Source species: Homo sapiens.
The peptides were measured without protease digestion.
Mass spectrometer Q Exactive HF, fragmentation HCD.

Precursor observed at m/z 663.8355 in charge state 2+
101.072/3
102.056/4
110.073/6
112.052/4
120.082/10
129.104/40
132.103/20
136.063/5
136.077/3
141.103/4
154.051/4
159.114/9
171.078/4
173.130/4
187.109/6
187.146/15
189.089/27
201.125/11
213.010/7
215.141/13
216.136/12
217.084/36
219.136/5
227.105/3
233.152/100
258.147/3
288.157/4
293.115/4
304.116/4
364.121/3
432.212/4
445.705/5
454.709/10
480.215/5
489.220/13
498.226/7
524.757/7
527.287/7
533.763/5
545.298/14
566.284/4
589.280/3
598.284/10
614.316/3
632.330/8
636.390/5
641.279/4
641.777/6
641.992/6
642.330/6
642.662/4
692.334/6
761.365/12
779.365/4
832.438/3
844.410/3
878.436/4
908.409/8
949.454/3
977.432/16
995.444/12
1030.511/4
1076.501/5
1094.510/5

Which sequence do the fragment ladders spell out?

Charge 2+ and m/z 663.8355 put the neutral mass of the precursor at 1325.656 Da.

Start at 19.018 (water plus a proton) and follow the y series from the C-terminus:
y1 132.103: +113.085 = L/I
y2 233.152: +101.049 = T
y 566.284: +333.132 = perhaps F + W, or M(+15.99) + W (order unknown)
Remainder from the last y ion to MH+: 760.38 = residues not identified by this step

b ladder (N-terminus first), start = proton (1.007):
b2 217.084: +216.077 = perhaps C + L/I, or D + T, or E + S (order unknown)
b3 304.116: +87.032 = S
b4 432.212: +128.096 = K
b5 545.298: +113.086 = L/I
b6 632.330: +87.032 = S
b8 908.409: +276.079 = perhaps E + M(+15.99) (order unknown)
b9 995.444: +87.035 = S
b10 1094.510: +99.066 = V
The gap from the last b ion to the whole peptide (MH+, less water) is 214.14, which corresponds to perhaps L/I + T (order unknown)

b 632.330 plus y 566.284 differs from the neutral mass plus two protons by 129.06 = E
b 908.409 plus y 566.284 differs from the neutral mass plus two protons by 147.02 = M(+15.99)

These steps get as far as {216.077}SKLSEM(+15.99)SVTL, leaving the gaps open. Leu and Ile weigh the same, so both are written L.

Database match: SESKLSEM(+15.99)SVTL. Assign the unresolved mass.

The gap of 216.077 is SE, calculated 216.075.
Total: 1325.638 Da calculated, 1325.656 Da from the precursor.

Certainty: secure, 99%
What each peak is: 233.152 y2; 217.084 b2; 189.089 a2; 132.103 y1; 977.432 b9-H2O; 545.298 b5; 215.141 y2-H2O; 489.220 b9-H2O++; 216.136 internal-SK; 995.444 b9; 201.125 internal-LS; 598.284 b11++; 454.709 b8++; 159.114 internal-SV-CO; 908.409 b8; 632.330 b6; 527.287 b5-H2O; 498.226 b9++; 187.109 internal-SV; 1076.501 b10-H2O; 1094.510 b10; 445.705 b8-H2O++; 304.116 b3; 288.157 internal-SVT; 1030.511 b10-CH4SO; 102.056 Imm-E; 432.212 b4; 173.130 internal-LS-CO; 566.284 y5; 614.316 b6-H2O; 364.121 internal-SEM(+15.99); 844.410 b8-CH4SO; 589.280 b11-H2O++